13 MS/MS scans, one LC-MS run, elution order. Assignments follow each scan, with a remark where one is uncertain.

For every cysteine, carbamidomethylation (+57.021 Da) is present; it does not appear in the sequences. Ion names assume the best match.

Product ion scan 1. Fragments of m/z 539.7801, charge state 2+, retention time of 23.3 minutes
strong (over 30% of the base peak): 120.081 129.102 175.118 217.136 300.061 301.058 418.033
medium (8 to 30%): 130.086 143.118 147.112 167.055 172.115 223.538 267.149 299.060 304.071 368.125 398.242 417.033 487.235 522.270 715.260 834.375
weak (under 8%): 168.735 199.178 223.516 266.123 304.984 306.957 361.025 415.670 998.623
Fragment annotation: no assignments
Sequence: none found

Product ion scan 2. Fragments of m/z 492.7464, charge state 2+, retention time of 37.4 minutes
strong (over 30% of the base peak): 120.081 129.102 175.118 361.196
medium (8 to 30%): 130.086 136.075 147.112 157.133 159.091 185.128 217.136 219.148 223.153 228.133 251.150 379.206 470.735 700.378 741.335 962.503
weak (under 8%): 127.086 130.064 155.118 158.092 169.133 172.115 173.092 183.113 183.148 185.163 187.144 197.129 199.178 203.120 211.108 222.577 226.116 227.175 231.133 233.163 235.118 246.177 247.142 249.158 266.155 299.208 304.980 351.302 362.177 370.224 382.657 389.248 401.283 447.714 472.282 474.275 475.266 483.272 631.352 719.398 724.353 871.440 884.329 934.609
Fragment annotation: no assignments
Sequence: unidentified

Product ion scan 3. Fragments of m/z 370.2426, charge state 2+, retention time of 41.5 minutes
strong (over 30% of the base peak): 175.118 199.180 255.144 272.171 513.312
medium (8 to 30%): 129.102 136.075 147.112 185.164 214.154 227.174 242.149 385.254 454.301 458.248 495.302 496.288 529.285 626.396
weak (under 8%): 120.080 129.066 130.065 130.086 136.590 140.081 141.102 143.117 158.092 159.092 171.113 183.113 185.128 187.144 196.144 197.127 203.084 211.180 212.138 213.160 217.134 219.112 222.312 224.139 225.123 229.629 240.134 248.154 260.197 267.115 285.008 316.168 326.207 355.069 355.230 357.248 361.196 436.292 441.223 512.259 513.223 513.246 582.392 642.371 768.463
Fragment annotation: y2-NH3 (255.144), y1 (175.118), y2 (272.171), y3 (385.254), a3 (214.154), b3 (242.149), y1-NH3 (158.092), b3-H2O (224.139), a2 (143.117), b2 (171.113), b4 (355.230)
Sequence: AVAIIPR
Certainty: 0.35

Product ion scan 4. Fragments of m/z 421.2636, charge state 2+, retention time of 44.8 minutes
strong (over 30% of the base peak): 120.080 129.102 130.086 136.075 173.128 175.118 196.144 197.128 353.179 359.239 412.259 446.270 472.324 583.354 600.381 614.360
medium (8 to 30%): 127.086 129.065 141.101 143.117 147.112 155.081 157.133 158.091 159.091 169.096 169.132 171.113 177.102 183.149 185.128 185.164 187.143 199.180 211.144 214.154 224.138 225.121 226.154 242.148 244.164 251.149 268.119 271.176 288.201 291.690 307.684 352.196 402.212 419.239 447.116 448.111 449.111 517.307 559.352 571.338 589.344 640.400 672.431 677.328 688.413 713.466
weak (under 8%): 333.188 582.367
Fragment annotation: no assignments
Sequence: no confident match

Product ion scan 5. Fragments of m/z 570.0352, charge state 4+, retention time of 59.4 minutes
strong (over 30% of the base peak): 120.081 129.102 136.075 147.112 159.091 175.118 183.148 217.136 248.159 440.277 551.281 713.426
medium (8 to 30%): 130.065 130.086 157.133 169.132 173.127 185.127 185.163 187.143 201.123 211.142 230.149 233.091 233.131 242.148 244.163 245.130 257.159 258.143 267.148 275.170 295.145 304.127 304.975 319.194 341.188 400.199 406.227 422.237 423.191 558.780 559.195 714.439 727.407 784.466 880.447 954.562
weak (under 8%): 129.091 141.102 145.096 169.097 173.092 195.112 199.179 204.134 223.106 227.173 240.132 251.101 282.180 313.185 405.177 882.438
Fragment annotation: no assignments
Sequence: unassigned

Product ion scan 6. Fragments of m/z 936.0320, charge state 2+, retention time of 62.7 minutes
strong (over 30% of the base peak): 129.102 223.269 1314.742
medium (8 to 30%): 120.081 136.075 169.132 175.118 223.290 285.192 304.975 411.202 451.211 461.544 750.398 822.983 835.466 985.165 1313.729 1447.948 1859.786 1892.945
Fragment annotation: no assignments
Sequence: none found

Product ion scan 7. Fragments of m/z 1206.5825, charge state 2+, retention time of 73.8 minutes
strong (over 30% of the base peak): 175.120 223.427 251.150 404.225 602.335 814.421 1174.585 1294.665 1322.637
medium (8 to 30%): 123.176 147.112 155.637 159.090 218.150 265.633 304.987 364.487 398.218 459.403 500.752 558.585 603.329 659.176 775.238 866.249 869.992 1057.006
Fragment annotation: no assignments
Sequence: unassigned

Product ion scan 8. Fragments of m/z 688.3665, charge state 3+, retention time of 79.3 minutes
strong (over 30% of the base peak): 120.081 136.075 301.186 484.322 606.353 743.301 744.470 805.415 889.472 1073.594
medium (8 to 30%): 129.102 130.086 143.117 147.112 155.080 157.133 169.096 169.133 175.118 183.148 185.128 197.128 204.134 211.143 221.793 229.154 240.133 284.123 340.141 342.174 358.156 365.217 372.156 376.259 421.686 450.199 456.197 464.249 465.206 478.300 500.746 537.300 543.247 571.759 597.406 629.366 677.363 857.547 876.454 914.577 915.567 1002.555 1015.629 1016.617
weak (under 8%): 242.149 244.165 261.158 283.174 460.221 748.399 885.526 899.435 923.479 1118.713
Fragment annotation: no assignments
Sequence: unknown

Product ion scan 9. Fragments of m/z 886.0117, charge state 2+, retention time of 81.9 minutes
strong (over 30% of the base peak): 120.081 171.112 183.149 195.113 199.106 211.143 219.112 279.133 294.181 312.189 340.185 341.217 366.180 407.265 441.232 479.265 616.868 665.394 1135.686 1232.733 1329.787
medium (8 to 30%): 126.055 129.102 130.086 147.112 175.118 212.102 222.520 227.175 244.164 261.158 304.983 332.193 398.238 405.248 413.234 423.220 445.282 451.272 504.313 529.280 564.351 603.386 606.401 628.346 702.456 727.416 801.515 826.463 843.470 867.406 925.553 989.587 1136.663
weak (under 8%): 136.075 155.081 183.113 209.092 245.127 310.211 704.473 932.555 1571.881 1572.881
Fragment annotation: no assignments
Sequence: no reliable match
Several fragments fit a peptide of similar m/z: TPLEPPPIVVVVMGPPK, charge 2, m/z 885.51; its peaks: y1 (147.112), b2 (199.106), y2 (244.164), y3 (341.217), y4 (398.238), b4 (441.232), y5 (529.280), y6 (628.346), y7 (727.416), y9 (925.553), y11 (1135.686)

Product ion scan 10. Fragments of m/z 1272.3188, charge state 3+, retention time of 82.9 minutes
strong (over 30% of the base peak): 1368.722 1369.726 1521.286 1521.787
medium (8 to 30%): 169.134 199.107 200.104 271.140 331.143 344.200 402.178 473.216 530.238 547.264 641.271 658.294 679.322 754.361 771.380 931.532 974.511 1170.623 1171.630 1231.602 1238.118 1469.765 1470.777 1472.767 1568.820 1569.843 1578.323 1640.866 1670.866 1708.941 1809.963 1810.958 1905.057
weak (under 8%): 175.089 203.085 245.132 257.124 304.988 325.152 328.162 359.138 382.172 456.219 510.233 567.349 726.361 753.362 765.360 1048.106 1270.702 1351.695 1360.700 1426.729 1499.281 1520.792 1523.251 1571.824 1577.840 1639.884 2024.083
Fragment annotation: no assignments
Sequence: no confident match

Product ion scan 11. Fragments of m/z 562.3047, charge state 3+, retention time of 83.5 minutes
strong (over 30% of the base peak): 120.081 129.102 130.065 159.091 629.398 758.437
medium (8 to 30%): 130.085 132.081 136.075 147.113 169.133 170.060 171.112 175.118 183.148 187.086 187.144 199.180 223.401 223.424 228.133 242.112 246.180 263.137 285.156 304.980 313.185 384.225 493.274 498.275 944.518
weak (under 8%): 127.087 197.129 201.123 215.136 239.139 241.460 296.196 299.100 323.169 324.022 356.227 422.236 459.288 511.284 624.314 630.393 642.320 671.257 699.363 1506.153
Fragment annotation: no assignments
Sequence: unassigned

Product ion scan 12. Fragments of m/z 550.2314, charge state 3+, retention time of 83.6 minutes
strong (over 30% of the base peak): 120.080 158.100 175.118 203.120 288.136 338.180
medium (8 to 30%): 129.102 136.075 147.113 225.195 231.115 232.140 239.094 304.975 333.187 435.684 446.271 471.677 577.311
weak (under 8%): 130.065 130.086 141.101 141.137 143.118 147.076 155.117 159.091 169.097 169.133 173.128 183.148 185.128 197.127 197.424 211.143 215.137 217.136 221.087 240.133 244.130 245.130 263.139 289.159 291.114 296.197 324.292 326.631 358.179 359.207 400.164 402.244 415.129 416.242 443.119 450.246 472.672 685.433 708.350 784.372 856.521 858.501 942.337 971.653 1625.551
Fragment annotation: no assignments
Sequence: not identified

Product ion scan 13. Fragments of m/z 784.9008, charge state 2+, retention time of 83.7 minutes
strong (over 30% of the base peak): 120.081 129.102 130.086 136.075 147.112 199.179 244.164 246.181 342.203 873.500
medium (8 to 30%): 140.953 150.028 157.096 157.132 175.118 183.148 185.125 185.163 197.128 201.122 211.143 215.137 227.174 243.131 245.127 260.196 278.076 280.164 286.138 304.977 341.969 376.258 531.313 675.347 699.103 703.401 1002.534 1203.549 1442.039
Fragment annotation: no assignments
Sequence: no reliable match

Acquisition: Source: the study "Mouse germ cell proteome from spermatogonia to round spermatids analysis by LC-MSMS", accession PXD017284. The biological source of the sample is Mus musculus. The sample: material: male germ cells; fraction: fraction 5. Enzyme: trypsin. Measured on Q Exactive HF (HCD).